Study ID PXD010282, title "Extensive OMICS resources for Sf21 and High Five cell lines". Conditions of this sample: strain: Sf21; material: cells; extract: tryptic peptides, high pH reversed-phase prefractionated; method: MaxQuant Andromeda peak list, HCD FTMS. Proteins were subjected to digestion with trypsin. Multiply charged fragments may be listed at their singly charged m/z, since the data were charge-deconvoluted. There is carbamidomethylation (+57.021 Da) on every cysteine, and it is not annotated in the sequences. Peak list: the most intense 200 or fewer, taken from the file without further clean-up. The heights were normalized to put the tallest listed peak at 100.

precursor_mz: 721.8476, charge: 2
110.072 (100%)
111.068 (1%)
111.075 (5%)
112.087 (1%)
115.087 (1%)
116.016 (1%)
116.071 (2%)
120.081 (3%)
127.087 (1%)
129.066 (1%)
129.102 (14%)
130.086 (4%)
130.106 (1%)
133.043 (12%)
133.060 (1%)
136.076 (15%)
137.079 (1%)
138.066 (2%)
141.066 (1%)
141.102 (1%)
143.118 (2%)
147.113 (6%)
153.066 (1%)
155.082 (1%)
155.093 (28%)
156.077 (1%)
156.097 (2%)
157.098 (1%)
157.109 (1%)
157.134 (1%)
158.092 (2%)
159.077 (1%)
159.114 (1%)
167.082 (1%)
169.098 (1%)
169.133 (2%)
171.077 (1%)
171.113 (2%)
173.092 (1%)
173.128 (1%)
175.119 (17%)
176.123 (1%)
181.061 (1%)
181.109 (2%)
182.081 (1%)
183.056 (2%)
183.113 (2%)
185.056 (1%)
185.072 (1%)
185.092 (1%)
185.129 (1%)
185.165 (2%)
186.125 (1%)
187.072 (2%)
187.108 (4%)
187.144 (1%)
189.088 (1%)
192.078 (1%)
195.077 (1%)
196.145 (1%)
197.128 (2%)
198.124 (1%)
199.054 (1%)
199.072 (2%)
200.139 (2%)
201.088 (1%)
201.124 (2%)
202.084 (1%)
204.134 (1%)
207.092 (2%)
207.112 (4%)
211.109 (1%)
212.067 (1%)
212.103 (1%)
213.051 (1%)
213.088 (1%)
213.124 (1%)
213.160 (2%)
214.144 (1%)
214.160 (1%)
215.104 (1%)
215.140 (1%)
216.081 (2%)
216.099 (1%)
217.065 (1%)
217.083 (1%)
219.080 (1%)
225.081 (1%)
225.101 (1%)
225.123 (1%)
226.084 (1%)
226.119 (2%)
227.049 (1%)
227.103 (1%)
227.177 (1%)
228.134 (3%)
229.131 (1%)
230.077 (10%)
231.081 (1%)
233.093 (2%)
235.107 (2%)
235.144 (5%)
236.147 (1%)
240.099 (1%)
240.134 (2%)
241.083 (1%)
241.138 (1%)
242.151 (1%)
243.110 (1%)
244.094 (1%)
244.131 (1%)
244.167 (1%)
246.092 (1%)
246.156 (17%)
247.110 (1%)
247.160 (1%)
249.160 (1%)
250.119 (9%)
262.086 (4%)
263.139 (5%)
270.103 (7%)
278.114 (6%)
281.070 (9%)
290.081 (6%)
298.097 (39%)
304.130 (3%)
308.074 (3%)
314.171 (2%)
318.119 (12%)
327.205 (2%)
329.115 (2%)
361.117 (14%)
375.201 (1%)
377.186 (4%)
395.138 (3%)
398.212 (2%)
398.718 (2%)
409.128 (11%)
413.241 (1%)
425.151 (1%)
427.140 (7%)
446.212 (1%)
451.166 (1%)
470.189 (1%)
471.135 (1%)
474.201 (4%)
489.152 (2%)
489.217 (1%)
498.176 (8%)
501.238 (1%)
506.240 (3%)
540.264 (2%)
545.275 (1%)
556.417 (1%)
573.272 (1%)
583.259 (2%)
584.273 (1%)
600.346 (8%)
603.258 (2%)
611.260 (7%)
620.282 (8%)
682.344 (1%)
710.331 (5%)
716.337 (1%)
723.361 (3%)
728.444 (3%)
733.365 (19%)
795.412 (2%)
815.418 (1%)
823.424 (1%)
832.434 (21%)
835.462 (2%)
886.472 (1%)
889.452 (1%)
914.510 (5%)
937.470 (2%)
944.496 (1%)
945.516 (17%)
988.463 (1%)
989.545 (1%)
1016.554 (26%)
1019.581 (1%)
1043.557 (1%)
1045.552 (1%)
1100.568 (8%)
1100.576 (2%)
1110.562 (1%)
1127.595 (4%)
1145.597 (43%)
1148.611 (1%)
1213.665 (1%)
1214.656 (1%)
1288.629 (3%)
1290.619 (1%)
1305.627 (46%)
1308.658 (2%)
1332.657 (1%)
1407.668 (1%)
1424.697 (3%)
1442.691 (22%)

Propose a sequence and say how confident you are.
HCEALVLNMEAR
Match probability: 99%

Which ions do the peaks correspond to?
{"110.07": "imm. H", "1305.63": "y11", "1145.60": "y10", "298.10": "b2", "1016.55": "y9", "1442.69": "precursor", "832.43": "y7", "733.37": "y6", "945.52": "y8", "246.16": "y2", "175.12": "y1", "361.12": "int CEA", "133.04": "imm. C(cam)", "409.13": "b3-H2O", "498.18": "b4", "620.28": "y5", "270.10": "a2", "611.26": "b5", "427.14": "b3", "290.08": "int CE", "111.08": "imm. H M+1", "710.33": "b6", "1127.60": "y10-H2O", "262.09": "int CE-CO", "474.20": "int CEAL", "228.13": "int LN", "506.24": "y4", "158.09": "y1-NH3", "314.17": "int EAL", "603.26": "y5-NH3", "185.17": "int LV-CO", "200.14": "int LN-CO", "327.21": "int VLN", "213.16": "int LV", "201.09": "int EA", "375.20": "y3", "229.13": "y2-NH3", "112.09": "imm. R-NH3", "247.16": "y2 M+1", "185.13": "int AL", "246.09": "int NM", "413.24": "int EALV", "489.22": "y4-NH3", "176.12": "y1 M+1", "716.34": "y6-NH3", "157.13": "int AL-CO", "173.09": "int EA-CO", "157.11": "y1-H2O"}

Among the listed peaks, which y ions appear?
y1, y2, y3, y4, y5, y6, y7, y8, y9, y10 and y11.

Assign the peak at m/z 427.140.
m/z 427.140 is due to b3, that is, the first 3 residues (HCE), charge 1+.

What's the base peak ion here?
The peak at m/z 110.072 is assigned to imm. H, which represents the immonium ion of histidine.

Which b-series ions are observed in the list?
b2, b3, b4, b5 and b6.